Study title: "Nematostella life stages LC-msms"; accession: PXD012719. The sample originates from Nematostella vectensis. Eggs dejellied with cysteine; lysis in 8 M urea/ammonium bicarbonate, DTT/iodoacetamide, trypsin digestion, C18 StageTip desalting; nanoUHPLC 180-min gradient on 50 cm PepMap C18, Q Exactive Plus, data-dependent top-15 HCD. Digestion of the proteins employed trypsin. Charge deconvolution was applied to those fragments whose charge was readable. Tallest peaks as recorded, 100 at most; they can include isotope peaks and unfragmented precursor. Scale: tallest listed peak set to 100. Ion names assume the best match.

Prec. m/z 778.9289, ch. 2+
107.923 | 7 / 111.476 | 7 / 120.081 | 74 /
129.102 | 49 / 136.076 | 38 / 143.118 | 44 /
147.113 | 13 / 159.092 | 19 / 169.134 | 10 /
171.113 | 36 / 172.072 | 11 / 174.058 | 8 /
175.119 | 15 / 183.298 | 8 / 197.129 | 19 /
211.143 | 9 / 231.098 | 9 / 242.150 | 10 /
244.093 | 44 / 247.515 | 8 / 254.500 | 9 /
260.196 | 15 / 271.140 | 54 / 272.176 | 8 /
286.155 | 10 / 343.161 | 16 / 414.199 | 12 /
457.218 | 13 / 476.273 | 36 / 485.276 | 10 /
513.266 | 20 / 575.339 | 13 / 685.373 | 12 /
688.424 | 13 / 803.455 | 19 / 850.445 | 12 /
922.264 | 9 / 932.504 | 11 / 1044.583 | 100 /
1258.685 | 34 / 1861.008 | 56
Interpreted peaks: 147.113 [y1 +K], 260.196 [y2 +I], 476.273 [y4 +SE], 575.339 [y5 +V], 688.424 [y6 +I], 803.455 [y7 +D], 1044.583 [y9 +IQ], 1258.685 [y11 +DV], 171.113 [b2 +GL], 414.199 [b4 +QD], 513.266 [b5 +V], 129.102 [y1-H2O], 685.373 [y12-NH3++], 143.118 [a2], 485.276 [a5], 343.161 [internal-QDV]
Call: GLQDVIQDIVSEIK (very strong)
Chemical formula: C68H117N17O24
Monoisotopic mass: 1555.8457 Da
Precursor mass error: -1.6 ppm
Explained intensity: 48%
Bonds covered: 10 of 13
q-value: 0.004
Source protein: Vitellogenin (NEMVEDRAFT_v1g205229, A7S177)
Position in protein: 770-783
Organism: Nematostella vectensis
Measured neutral mass: 1555.843 Da
Peptide ends: one end was not made by the enzyme
Order not fixed by the main ion series: G1-L2, I6-Q7, S11-E12